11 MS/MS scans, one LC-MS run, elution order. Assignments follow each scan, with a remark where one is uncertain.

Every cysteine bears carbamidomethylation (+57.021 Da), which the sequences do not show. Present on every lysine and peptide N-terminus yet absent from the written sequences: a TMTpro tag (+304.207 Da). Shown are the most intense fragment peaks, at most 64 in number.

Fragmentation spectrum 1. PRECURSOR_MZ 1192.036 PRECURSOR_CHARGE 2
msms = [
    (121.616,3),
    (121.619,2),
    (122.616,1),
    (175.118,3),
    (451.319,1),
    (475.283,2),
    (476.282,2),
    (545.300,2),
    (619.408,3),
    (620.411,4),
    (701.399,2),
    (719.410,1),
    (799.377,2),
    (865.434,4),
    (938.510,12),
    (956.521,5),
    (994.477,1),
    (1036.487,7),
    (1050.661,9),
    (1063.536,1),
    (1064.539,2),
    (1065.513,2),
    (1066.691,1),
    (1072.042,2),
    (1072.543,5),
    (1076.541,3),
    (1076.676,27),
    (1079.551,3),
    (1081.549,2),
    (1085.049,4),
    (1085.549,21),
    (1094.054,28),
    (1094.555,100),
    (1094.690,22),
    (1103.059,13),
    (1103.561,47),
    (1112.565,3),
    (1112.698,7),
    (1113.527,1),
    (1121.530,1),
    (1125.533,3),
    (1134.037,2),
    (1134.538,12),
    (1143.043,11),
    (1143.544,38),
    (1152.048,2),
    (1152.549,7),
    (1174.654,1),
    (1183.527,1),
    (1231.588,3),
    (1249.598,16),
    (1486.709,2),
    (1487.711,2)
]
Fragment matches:
| m/z | ion |
|---|---|
| 175.118 | y1 |
| 865.434 | y9 |
| 994.477 | y10 |
| 1065.513 | y11 |
| 1152.549 | y12 |
| 1249.598 | y13 |
| 476.282 | b2 |
| 799.377 | b4 |
| 1134.538 | y12-H2O |
| 1231.588 | y13-H2O |
| 1486.709 | y16-H3PO4 |
| 545.300 | b3-H3PO4 |
| 701.399 | b4-H3PO4 |
| 1036.487 | b7-H3PO4 |
| 1143.043 | precursor-H3PO4 2+ |
| 1183.527 | precursor-NH3 2+ |
| 1487.711 | y16-H3PO4 M+1 |
Matches:
1. GNS(ph)RPGT(ph)PSAEGGSTSSTLR [very likely]
Calculated mass: 2382.0539 Da | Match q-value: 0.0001 | Organism: Homo sapiens | Order taken from the database: G1-N2, S3-R4, P5-T7, G12-L19

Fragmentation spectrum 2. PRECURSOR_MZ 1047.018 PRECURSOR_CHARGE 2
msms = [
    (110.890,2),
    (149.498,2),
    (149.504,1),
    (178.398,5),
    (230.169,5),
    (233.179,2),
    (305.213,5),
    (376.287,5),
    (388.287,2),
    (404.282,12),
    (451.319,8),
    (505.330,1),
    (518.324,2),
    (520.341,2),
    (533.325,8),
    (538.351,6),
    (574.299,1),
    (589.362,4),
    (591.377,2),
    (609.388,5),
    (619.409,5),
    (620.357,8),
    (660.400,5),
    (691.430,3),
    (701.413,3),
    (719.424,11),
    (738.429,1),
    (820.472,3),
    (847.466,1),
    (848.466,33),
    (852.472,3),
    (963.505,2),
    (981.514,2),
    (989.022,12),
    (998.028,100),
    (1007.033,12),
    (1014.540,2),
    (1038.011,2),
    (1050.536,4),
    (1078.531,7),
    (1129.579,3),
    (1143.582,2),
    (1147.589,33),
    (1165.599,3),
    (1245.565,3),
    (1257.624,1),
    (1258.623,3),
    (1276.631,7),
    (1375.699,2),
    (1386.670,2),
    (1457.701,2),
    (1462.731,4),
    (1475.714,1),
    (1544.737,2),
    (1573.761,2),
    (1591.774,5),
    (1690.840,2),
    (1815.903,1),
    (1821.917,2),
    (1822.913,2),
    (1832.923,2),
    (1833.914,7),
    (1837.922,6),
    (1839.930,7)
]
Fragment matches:
| m/z | ion |
|---|---|
| 451.319 | y1 |
| 538.351 | y2 |
| 609.388 | y3 |
| 738.429 | y4 |
| 852.472 | y5 |
| 981.514 | y6 |
| 1245.565 | y8 |
| 404.282 | b1 |
| 533.325 | b2 |
| 620.357 | b3 |
| 719.424 | b4 |
| 848.466 | b5 |
| 520.341 | y2-H2O |
| 591.377 | y3-H2O |
| 963.505 | y6-H2O |
| 1050.536 | y7-H3PO4 |
| 1147.589 | y8-H3PO4 |
| 574.299 | y8-H3PO4 2+ |
| 1276.631 | y9-H3PO4 |
| 1375.699 | y10-H3PO4 |
| 1462.731 | y11-H3PO4 |
| 1591.774 | y12-H3PO4 |
| 701.413 | b4-H2O |
| 1014.540 | b7-H3PO4 |
| 1143.582 | b8-H3PO4 |
| 1257.624 | b9-H3PO4 |
| 1386.670 | b10-H3PO4 |
| 1457.701 | b11-H3PO4 |
| 1544.737 | b12-H3PO4 |
| 376.287 | a1 |
| 505.330 | a2 |
| 691.430 | a4 |
| 820.472 | a5 |
| 998.028 | precursor-H3PO4 2+ |
| 1038.011 | precursor-H2O 2+ |
| 305.213 | whole tag |
Matches:
1. VESVEPS(ph)ENEASK [near certain]
Calculated mass: 2092.0222 Da | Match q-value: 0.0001 | Organism: Homo sapiens | Order taken from the database: P6-S7

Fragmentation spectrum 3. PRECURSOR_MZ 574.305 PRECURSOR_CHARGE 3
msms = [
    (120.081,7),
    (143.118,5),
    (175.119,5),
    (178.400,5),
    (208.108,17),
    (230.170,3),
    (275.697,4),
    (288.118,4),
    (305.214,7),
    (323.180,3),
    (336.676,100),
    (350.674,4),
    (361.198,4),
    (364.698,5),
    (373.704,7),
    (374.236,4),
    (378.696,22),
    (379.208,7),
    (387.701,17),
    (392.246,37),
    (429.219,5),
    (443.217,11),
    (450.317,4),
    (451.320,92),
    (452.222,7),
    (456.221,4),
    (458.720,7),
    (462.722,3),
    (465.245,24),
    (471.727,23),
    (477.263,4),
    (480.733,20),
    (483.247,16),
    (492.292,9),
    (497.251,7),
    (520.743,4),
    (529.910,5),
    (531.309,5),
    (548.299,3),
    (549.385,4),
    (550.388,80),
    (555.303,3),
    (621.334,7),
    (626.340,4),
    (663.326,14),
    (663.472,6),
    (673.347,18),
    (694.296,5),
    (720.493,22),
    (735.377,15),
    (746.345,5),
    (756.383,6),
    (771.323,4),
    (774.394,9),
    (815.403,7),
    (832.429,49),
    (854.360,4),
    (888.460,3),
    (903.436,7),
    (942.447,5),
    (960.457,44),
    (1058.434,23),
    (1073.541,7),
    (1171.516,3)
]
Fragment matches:
| m/z | ion |
|---|---|
| 451.320 | y1 |
| 550.388 | y2 |
| 275.697 | y2 2+ |
| 663.472 | y3 |
| 720.493 | y4 |
| 392.246 | b1 |
| 771.323 | b4 |
| 1058.434 | b7 |
| 1171.516 | b8 |
| 673.347 | b4-H3PO4 |
| 774.394 | b5-H3PO4 |
| 854.360 | b5-H2O |
| 903.436 | b6-H3PO4 |
| 960.457 | b7-H3PO4 |
| 1073.541 | b8-H3PO4 |
| 288.118 | int. TEG |
| 305.214 | whole tag |
Matches:
1. SPS(ph)DTEGLVK [very likely]
Calculated mass: 1719.8941 Da | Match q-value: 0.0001 | Organism: Homo sapiens | Order taken from the database: P2-D4, T5-E6

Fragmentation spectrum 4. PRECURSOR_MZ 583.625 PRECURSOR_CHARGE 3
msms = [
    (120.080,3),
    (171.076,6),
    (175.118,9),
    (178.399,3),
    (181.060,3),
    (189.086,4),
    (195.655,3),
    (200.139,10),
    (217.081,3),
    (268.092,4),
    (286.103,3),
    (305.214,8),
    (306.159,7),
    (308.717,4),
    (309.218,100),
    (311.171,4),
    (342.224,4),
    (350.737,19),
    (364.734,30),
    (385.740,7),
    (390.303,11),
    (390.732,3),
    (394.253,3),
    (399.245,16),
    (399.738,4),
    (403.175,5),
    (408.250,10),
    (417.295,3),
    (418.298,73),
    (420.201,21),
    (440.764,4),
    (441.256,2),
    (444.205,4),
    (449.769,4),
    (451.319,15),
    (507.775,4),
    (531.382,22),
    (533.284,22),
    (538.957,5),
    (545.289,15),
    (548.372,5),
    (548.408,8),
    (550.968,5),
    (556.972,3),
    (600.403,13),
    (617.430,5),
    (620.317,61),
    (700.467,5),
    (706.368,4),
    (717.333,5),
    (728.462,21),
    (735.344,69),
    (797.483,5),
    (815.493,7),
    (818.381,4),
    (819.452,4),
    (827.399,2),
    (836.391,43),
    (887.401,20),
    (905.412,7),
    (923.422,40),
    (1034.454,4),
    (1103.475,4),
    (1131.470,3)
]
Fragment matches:
| m/z | ion |
|---|---|
| 175.118 | y1 |
| 306.159 | y2 |
| 420.201 | y3 |
| 533.284 | y4 |
| 620.317 | y5 |
| 735.344 | y6 |
| 836.391 | y7 |
| 923.422 | y8 |
| 418.298 | b1 |
| 531.382 | b2 |
| 403.175 | y3-NH3 |
| 717.333 | y6-H2O |
| 818.381 | y7-H2O |
| 905.412 | y8-H2O |
| 1034.454 | y9-NH3 |
| 600.403 | b3-H3PO4 |
| 728.462 | b4-H3PO4 |
| 815.493 | b5-H3PO4 |
| 390.303 | a1 |
| 550.968 | precursor-H3PO4 3+ |
| 171.076 | int. ST-H2O |
| 189.086 | int. ST |
| 217.081 | int. TD |
| 305.214 | whole tag |
Matches:
1. ILS(ph)QSTDSLNMR [near certain]
Calculated mass: 1747.8500 Da | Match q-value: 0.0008 | Organism: Homo sapiens | Order taken from the database: S3-Q4

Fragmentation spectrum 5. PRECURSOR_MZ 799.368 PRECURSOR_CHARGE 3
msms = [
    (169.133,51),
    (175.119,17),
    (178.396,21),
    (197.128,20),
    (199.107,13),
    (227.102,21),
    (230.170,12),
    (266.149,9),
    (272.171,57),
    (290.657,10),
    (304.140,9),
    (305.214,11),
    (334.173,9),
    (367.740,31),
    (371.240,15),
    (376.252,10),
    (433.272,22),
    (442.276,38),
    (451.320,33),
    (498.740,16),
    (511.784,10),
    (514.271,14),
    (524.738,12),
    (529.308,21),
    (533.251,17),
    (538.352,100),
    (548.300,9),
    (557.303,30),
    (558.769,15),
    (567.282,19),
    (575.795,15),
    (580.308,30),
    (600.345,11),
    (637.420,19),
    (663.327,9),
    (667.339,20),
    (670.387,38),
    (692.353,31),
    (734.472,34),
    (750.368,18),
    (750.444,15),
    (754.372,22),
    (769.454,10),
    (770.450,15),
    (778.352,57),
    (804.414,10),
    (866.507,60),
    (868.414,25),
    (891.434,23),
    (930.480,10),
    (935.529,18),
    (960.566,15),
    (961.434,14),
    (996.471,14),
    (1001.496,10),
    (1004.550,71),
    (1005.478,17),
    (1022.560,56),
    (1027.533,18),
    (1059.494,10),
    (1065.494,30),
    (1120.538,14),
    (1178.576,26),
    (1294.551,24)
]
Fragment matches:
| m/z | ion |
|---|---|
| 175.119 | y1 |
| 272.171 | y2 |
| 371.240 | y3 |
| 442.276 | y4 |
| 557.303 | y5 |
| 670.387 | y6 |
| 769.454 | y7 |
| 866.507 | y8 |
| 1120.538 | y10 |
| 376.252 | b1 |
| 433.272 | b2 |
| 580.308 | b3 |
| 667.339 | b4 |
| 754.372 | b5 |
| 868.414 | b6 |
| 996.471 | b7 |
| 935.529 | y9-H3PO4 |
| 1022.560 | y10-H3PO4 |
| 511.784 | y10-H3PO4 2+ |
| 804.414 | b6-CH4SO |
| 1065.494 | b8-H3PO4 |
| 1178.576 | b9-H3PO4 |
| 305.214 | whole tag |
Matches:
1. AGM(ox)SSNQS(ph)ISS(ph)PVLDAVPR [near certain]
Calculated mass: 2395.0816 Da | Organism: Homo sapiens | Order taken from the database: S8-I9, S10-S11

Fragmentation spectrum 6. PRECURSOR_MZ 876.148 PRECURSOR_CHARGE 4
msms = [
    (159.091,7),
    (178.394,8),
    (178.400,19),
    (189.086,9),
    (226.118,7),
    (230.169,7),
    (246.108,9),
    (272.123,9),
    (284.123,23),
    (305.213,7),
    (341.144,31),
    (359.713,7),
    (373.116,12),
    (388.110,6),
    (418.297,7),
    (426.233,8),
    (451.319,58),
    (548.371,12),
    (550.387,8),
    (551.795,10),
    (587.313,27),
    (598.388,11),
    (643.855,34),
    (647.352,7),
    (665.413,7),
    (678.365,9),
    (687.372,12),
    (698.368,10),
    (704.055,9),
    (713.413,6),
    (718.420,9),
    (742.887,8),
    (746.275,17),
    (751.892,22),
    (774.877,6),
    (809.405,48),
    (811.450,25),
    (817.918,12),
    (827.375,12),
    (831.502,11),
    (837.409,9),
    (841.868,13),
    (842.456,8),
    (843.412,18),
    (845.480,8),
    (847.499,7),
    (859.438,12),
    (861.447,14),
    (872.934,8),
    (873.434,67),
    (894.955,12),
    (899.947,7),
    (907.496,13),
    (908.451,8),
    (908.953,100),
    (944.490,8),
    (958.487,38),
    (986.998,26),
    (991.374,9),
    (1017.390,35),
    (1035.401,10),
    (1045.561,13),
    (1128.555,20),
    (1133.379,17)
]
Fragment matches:
| m/z | ion |
|---|---|
| 388.110 | y3 |
| 1133.379 | y10 |
| 698.368 | b3 |
| 811.450 | b4 |
| 1045.561 | b6 |
| 551.795 | b7 2+ |
| 587.313 | b8 2+ |
| 643.855 | b9 2+ |
| 687.372 | b10 2+ |
| 751.892 | b11 2+ |
| 809.405 | b12 2+ |
| 873.434 | b13 2+ |
| 908.953 | b14 2+ |
| 958.487 | b15 2+ |
| 986.998 | b16 2+ |
| 1128.555 | b19 2+ |
| 189.086 | y2-H3PO4 |
| 1035.401 | y10-H3PO4 |
| 678.365 | b10-H2O 2+ |
| 742.887 | b11-H2O 2+ |
| 899.947 | b14-H2O 2+ |
| 226.118 | int. GPA |
| 246.108 | int. STG |
| 284.123 | int. PAD |
| 341.144 | int. GPAD |
| 373.116 | int. PCD |
| 305.213 | whole tag |
Matches:
1. YTELPHGAISEDQAVGPADIPCDSTGQTST(ph) [likely]
2. YTELPHGAISEDQAVGPADIPCDSTGQTS(ph)T [long shot]
3. YTELPHGAISEDQAVGPADIPCDSTGQT(ph)ST [long shot]
4. YTELPHGAISEDQAVGPADIPCDS(ph)TGQTST [long shot]
The peaks do not settle the modification site.
Organism: Homo sapiens

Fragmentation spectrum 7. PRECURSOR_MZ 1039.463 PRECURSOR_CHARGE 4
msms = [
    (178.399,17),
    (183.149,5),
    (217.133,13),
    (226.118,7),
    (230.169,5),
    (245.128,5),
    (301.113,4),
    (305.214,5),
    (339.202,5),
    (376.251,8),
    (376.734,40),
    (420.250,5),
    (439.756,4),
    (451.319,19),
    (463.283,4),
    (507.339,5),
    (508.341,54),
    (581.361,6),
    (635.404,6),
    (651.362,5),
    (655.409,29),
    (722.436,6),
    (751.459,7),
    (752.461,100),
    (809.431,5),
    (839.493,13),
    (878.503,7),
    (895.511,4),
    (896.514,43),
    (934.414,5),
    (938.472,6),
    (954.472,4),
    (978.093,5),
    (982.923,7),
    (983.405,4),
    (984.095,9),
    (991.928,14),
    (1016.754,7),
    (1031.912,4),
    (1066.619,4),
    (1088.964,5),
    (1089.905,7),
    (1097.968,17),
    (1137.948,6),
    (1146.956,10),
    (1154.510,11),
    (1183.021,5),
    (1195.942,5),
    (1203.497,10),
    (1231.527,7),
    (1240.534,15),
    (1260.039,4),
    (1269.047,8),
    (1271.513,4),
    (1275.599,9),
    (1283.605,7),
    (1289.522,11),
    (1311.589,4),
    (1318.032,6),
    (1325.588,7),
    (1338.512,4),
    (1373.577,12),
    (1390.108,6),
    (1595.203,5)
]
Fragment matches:
| m/z | ion |
|---|---|
| 451.319 | y1 |
| 508.341 | y2 |
| 655.409 | y3 |
| 752.461 | y4 |
| 376.734 | y4 2+ |
| 839.493 | y5 |
| 420.250 | y5 2+ |
| 896.514 | y6 |
| 1066.619 | y8 |
| 1231.527 | y31 3+ |
| 376.251 | b1 |
| 463.283 | b2 |
| 651.362 | b4 |
| 809.431 | b6 |
| 938.472 | b7 |
| 1089.905 | b16 2+ |
| 1195.942 | b18 2+ |
| 1338.512 | b21 2+ |
| 878.503 | y6-H2O |
| 439.756 | y6-H2O 2+ |
| 1289.522 | b10-H3PO4 |
| 983.405 | b15-H3PO4 2+ |
| 1146.956 | b18-H3PO4 2+ |
| 1203.497 | b19-H3PO4 2+ |
| 1318.032 | b22-H3PO4 2+ |
| 217.133 | int. PF-CO |
| 245.128 | int. PF |
| 301.113 | int. ENG |
| 305.214 | whole tag |
Matches:
1. ASSTGTES(ph)S(ph)DDFEERDPDLGDGLENGLGSPFGK [near certain]
Calculated mass: 4153.8176 Da | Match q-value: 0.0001 | Organism: Homo sapiens | Order taken from the database: S3-T4, G5-T6, S8-D16, P17-D18, L19-D21, G22-N25, G26-L27

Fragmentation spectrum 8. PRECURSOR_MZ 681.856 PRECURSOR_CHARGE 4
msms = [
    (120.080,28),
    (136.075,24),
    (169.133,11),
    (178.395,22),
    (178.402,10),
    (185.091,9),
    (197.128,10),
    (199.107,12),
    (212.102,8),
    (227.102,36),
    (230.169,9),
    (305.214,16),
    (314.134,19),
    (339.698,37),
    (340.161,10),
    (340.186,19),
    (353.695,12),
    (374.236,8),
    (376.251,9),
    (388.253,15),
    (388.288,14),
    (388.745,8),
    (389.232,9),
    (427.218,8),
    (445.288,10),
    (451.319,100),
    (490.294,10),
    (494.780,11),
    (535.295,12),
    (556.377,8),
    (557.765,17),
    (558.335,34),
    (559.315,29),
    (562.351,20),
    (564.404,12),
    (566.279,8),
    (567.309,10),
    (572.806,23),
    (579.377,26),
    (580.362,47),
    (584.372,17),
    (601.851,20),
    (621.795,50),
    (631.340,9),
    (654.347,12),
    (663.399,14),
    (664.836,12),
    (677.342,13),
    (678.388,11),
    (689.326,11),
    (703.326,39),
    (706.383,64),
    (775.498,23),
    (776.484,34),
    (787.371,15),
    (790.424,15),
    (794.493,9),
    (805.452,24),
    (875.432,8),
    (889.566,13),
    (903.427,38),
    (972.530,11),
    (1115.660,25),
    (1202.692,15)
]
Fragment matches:
| m/z | ion |
|---|---|
| 451.319 | y1 |
| 579.377 | y2 |
| 775.498 | y4 |
| 388.253 | y4 2+ |
| 677.342 | b3 |
| 790.424 | b4 |
| 562.351 | y2-NH3 |
| 972.530 | b6-H3PO4 |
| 120.080 | imm(F) |
| 136.075 | imm(Y) |
| 305.214 | whole tag |
Matches:
1. NEELLS(ph)PGYSQFSLPVQK [likely]

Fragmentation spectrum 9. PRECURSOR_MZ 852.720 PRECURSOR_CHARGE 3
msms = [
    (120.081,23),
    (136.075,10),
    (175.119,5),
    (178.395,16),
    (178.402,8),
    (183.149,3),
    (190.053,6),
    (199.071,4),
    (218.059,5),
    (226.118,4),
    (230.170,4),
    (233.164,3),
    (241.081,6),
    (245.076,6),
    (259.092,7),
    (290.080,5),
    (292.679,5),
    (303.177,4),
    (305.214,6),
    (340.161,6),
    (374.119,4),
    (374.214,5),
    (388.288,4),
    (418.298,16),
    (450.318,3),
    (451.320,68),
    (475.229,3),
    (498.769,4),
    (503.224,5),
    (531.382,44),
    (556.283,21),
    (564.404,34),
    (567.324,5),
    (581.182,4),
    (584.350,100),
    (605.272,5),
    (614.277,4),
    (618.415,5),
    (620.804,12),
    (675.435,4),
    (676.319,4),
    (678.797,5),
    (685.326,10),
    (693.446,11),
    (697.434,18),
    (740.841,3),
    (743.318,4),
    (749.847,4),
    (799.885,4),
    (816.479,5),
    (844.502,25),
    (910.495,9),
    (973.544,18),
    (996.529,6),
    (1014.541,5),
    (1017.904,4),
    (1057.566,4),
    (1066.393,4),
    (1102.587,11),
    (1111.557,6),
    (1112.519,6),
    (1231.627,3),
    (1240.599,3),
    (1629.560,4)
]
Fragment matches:
| m/z | ion |
|---|---|
| 175.119 | y1 |
| 303.177 | y2 |
| 374.214 | y3 |
| 584.350 | y5 |
| 292.679 | y5 2+ |
| 697.434 | y6 |
| 844.502 | y7 |
| 973.544 | y8 |
| 1102.587 | y9 |
| 1231.627 | y10 |
| 418.298 | b1 |
| 531.382 | b2 |
| 618.415 | b3 |
| 567.324 | y5-NH3 |
| 816.479 | b5-H3PO4 |
| 1112.519 | b7-H3PO4 |
| 241.081 | int. EE-H2O |
| 245.076 | int. ED |
| 259.092 | int. EE |
| 374.119 | int. EDE |
| 120.081 | imm(F) |
| 305.214 | whole tag |
Matches:
1. LLSS(ph)ES(ph)EDEEEFIPLAQR [very likely]
Calculated mass: 2555.1406 Da | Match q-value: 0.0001 | Organism: Homo sapiens | Order taken from the database: S4-D8, P14-L15

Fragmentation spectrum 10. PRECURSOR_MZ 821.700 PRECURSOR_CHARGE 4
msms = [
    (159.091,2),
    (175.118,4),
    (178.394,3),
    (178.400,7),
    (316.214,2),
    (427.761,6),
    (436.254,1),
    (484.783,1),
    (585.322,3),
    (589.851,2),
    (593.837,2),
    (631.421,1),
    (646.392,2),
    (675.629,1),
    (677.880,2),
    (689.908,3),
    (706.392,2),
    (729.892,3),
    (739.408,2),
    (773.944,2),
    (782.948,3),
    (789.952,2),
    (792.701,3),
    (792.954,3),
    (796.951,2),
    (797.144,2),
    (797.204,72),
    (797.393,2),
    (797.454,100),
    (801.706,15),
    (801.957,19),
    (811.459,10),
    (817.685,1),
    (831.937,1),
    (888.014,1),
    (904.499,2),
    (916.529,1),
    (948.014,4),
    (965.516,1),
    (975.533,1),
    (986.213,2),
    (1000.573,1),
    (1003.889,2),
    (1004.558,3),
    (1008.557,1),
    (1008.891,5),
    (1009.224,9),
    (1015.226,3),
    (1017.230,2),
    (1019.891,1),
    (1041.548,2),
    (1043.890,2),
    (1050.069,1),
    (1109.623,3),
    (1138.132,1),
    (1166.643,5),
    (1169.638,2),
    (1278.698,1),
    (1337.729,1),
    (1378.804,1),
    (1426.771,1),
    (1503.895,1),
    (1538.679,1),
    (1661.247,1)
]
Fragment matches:
| m/z | ion |
|---|---|
| 175.118 | y1 |
| 739.408 | y6 |
| 593.837 | y10 2+ |
| 677.880 | y12 2+ |
| 706.392 | y13 2+ |
| 811.459 | y15 2+ |
| 904.499 | y16 2+ |
| 948.014 | y17 2+ |
| 1004.558 | y18 2+ |
| 1109.623 | y20 2+ |
| 1138.132 | y21 2+ |
| 1166.643 | y22 2+ |
| 631.421 | b3 |
| 316.214 | b3 2+ |
| 831.937 | b13 2+ |
| 965.516 | b16 2+ |
| 975.533 | y8-NH3 |
| 1169.638 | y10-NH3 |
| 585.322 | y10-NH3 2+ |
| 1337.729 | y12-NH3 |
| 427.761 | b6-H3PO4 2+ |
| 484.783 | b8-H3PO4 2+ |
| 589.851 | b10-H3PO4 2+ |
| 646.392 | b11-H3PO4 2+ |
| 1378.804 | b12-H3PO4 |
| 689.908 | b12-H3PO4 2+ |
| 729.892 | b12-H2O 2+ |
| 782.948 | b13-H3PO4 2+ |
| 888.014 | b15-H3PO4 2+ |
| 916.529 | b16-H3PO4 2+ |
| 1000.573 | b18-H3PO4 2+ |
| 797.204 | precursor-H3PO4 4+ |
| 436.254 | int. PPQL |
| 159.091 | imm(W) |
| 797.454 | precursor-H3PO4 4+ M+1 |
Matches:
1. AVRPGS(ph)GGPLLSWPLGPAPPPRPPQLER [very likely]
Calculated mass: 3282.7715 Da | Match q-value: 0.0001 | Organism: Homo sapiens | Order taken from the database: A1-R3, P4-S6, P9-L10, P14-L15, P17-A18, P19-R22, P23-E27

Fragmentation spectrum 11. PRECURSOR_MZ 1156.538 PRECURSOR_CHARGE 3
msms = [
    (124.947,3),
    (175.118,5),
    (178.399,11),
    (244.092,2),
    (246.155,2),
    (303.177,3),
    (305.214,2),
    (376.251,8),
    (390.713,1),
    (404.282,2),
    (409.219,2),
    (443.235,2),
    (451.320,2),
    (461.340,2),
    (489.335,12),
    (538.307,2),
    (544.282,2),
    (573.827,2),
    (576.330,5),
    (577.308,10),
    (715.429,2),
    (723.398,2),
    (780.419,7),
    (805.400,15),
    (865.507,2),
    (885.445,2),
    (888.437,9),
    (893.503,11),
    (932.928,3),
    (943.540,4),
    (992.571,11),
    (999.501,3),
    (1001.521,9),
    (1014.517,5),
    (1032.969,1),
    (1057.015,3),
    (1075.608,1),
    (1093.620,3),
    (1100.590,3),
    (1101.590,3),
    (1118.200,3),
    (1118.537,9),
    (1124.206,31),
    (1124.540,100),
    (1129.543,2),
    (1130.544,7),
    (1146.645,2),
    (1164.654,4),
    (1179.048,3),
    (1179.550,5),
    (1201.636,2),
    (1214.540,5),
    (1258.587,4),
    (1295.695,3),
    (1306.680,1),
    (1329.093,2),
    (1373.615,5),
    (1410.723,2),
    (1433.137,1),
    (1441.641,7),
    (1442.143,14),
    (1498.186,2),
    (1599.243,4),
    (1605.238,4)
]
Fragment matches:
| m/z | ion |
|---|---|
| 175.118 | y1 |
| 246.155 | y2 |
| 409.219 | y3 |
| 577.308 | y5 |
| 805.400 | y7 |
| 404.282 | b1 |
| 576.330 | b3 |
| 723.398 | b4 |
| 780.419 | b5 |
| 893.503 | b6 |
| 992.571 | b7 |
| 1093.620 | b8 |
| 1164.654 | b9 |
| 1295.695 | b10 |
| 1410.723 | b11 |
| 888.437 | y8-H3PO4 |
| 1001.521 | y9-H3PO4 |
| 1100.590 | y10-H3PO4 |
| 1201.636 | y11-H3PO4 |
| 1075.608 | b8-H2O |
| 1146.645 | b9-H2O |
| 865.507 | a6 |
| 305.214 | whole tag |
| 1101.590 | y10-H3PO4 M+1 |
Matches:
1. VGDFGLVTAMDQDEEEQTVLT(ph)PMPAYAR [near certain]
Calculated mass: 3466.5998 Da | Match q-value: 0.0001 | Organism: Homo sapiens | Order taken from the database: G2-D3, Q12-T21, P22-M23, P24-A25

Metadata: Biological source: Homo sapiens. Sample conditions: extract: phosphopeptide enrichment (Fe-NTA). Proteins were proteolysed with trypsin. Spectra were acquired by HCD fragmentation; the instrument was Orbitrap Fusion Lumos.